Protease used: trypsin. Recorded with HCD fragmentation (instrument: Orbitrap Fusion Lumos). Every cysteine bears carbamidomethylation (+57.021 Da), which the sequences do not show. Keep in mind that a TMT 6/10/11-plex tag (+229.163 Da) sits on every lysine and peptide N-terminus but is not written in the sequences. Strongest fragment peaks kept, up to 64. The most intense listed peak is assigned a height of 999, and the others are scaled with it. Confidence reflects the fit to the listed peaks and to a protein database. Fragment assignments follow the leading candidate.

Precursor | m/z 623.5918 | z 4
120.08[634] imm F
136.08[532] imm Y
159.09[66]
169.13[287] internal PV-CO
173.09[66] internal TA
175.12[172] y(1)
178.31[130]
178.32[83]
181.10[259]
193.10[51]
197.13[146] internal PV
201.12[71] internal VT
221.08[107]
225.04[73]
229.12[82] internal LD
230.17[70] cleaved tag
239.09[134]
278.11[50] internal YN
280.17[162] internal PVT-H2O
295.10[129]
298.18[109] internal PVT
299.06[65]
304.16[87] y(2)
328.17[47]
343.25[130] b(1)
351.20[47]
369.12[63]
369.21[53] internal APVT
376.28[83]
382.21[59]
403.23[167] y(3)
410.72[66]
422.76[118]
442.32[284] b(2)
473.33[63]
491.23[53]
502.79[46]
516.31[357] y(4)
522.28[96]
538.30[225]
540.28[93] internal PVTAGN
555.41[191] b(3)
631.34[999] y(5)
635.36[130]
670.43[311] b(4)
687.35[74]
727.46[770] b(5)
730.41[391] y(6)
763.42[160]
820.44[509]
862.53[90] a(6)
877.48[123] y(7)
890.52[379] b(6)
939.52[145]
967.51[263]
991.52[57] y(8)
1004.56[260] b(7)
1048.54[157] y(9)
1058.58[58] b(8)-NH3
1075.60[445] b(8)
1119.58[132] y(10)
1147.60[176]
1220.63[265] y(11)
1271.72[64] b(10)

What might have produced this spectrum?
1) IVLDGYNAPVTAGNFVDLVER - 99%

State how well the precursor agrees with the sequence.
The theoretical value, m/z 623.5903, yields a relative error of +2.4 ppm.